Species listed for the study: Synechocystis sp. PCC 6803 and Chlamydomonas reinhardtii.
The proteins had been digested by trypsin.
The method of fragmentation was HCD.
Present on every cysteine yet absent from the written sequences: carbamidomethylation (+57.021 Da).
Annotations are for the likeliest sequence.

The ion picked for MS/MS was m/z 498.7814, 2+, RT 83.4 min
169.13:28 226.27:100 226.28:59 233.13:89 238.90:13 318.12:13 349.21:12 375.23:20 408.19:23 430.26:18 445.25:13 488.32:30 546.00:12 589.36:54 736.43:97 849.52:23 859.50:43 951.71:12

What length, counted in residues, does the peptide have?
Length: 8 residues.

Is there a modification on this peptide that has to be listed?
Yes, it carries oxidation on M1.

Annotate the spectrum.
{"a2": 233.13, "y3": 375.23, "b3": 408.19, "y4": 488.32, "y5": 589.36, "y6": 736.43, "y7": 849.52}

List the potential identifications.
M(+15.99)LFTLSLR
Confidence in the match: high

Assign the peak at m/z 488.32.
m/z 488.32: y4, the last 4 residues (LSLR), charge 1+.

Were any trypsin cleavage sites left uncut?
None were missed.